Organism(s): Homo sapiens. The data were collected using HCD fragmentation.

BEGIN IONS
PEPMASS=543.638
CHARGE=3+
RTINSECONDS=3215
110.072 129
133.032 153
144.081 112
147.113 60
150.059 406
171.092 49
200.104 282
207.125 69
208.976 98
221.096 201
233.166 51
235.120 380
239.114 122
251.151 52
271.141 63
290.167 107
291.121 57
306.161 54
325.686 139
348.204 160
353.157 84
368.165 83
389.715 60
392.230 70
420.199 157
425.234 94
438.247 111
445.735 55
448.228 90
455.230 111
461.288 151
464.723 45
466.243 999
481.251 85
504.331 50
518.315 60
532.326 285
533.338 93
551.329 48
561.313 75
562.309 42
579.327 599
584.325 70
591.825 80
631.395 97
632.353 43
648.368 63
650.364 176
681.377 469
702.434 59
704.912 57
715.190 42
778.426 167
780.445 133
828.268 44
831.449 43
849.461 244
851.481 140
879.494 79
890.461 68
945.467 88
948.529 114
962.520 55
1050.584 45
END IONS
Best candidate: HTNIIAQAVPHILAM, probability 99%
Modified residues: none
Backbone bonds with an ion: 13 of 14
Protein's organism: Homo sapiens
Order taken from the database: H1-T2
Peak assignments:
110.072,imm. H
150.059,y1
200.104,internal AQ
207.125,internal PH-CO
221.096,y2
235.120,internal PH
239.114,b2
251.151,internal HI
271.141,internal AQA
290.167,b5++
325.686,b6++
348.204,internal PHI
353.157,b3
389.715,b7++
425.234,b8++
438.247,a4
448.228,b4-H2O
461.288,internal PHIL
466.243,b4
532.326,internal PHILA
551.329,a5
561.313,b5-H2O
579.327,b5
584.325,y5
591.825,b11++
632.353,b6-H2O
648.368,b12++
650.364,b6
681.377,y6
704.912,b13++
778.426,b7
780.445,y7
831.449,b8-H2O
849.461,b8
851.481,y8
948.529,b9
962.520,y9-NH3
1050.584,y10